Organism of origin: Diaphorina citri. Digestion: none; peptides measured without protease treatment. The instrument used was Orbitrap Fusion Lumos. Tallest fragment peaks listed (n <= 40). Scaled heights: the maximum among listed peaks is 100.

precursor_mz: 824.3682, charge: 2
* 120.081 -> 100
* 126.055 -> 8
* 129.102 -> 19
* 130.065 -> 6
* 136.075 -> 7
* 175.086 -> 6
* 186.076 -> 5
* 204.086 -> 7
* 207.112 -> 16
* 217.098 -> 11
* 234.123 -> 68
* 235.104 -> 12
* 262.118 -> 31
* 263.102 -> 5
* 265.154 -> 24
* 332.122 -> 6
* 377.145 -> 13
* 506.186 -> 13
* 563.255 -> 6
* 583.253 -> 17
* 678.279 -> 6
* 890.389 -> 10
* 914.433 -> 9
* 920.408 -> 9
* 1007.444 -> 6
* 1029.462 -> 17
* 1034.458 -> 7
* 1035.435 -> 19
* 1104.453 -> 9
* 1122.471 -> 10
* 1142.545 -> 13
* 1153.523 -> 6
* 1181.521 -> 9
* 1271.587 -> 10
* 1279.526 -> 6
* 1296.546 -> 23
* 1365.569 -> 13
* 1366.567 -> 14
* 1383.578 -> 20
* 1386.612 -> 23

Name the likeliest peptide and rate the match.
NFDEIDRSGFDSFV, confident

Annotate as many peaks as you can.
120.081 = Imm-F, 234.123 = a2, 262.118 = b2, 265.154 = y2, 1296.546 = b11, 1386.612 = y12, 1383.578 = b12, 1029.462 = y9, 1366.567 = b12-H2O isotope, 1142.545 = y10, 1365.569 = b12-H2O, 377.145 = b3, 506.186 = b4, 1271.587 = y11, 914.433 = y8, 1181.521 = b10, 1034.458 = b9, 1153.523 = a10, 1279.526 = b11-NH3, 263.102 = int. FD

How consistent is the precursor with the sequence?
That is an error of +0.4 ppm, since the calculated m/z is 824.3679.

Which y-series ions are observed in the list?
y2, y8, y9, y10, y11 and y12.

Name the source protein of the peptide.
Neuropeptide PDF (A0A2U9PFS5), residues 122 to 135 (shared; other genes: 1).